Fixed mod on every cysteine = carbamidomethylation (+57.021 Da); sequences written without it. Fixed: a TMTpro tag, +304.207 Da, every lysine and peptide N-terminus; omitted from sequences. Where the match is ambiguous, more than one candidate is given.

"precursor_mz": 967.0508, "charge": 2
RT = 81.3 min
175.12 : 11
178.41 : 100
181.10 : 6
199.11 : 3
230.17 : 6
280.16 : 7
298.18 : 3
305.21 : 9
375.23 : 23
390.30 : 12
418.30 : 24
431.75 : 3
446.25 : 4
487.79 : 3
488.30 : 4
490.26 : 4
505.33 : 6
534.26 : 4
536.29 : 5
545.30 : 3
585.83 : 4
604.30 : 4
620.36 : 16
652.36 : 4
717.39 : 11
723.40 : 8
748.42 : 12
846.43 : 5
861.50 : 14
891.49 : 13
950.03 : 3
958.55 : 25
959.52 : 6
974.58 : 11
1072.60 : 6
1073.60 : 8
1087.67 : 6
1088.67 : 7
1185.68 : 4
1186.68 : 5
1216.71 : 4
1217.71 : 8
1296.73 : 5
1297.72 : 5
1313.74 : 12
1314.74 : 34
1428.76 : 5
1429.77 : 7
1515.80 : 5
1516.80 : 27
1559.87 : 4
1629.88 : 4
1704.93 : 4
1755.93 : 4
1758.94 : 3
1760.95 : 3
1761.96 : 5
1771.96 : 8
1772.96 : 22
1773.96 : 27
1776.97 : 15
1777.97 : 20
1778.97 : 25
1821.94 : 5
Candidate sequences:
- ISDQLLLEINDVTR | confident, 99%
Modifications: only the fixed ones
Elemental formula: C78[13C]7H146N20[15N]2O28
Theoretical neutral mass: 1932.0852 Da
Intensity explained: 35%
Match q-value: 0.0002
Taxon: Homo sapiens
Precursor neutral mass: 1932.087 Da
Order taken from the database: V12-T13
What each peak is:
175.12 : 11 = y1
178.41 : 100 = unknown
181.10 : 6 = unknown
199.11 : 3 = unknown
230.17 : 6 = unknown
280.16 : 7 = unknown
298.18 : 3 = unknown
305.21 : 9 = tag ion
375.23 : 23 = y3
390.30 : 12 = a1
418.30 : 24 = b1
431.75 : 3 = unknown
446.25 : 4 = unknown
487.79 : 3 = unknown
488.30 : 4 = unknown
490.26 : 4 = y4
505.33 : 6 = b2
534.26 : 4 = unknown
536.29 : 5 = unknown
545.30 : 3 = unknown
585.83 : 4 = unknown
604.30 : 4 = y5
620.36 : 16 = b3
652.36 : 4 = unknown
717.39 : 11 = y6
723.40 : 8 = unknown
748.42 : 12 = b4
846.43 : 5 = y7
861.50 : 14 = b5
891.49 : 13 = unknown
950.03 : 3 = unknown
958.55 : 25 = unknown
959.52 : 6 = y8
974.58 : 11 = b6
1072.60 : 6 = y9
1073.60 : 8 = y9 iso1
1087.67 : 6 = b7
1088.67 : 7 = b7 iso1
1185.68 : 4 = y10
1186.68 : 5 = y10 iso1
1216.71 : 4 = b8
1217.71 : 8 = unknown
1296.73 : 5 = unknown
1297.72 : 5 = unknown
1313.74 : 12 = y11
1314.74 : 34 = unknown
1428.76 : 5 = y12
1429.77 : 7 = y12 iso1
1515.80 : 5 = y13
1516.80 : 27 = unknown
1559.87 : 4 = unknown
1629.88 : 4 = unknown
1704.93 : 4 = unknown
1755.93 : 4 = unknown
1758.94 : 3 = unknown
1760.95 : 3 = unknown
1761.96 : 5 = unknown
1771.96 : 8 = unknown
1772.96 : 22 = unknown
1773.96 : 27 = unknown
1776.97 : 15 = unknown
1777.97 : 20 = unknown
1778.97 : 25 = unknown
1821.94 : 5 = unknown

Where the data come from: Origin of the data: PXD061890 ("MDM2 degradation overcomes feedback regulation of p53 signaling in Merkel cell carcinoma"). Sampled organism(s): Homo sapiens. The digestion used trypsin. Fragmentation: HCD; instrument: Orbitrap Fusion Lumos.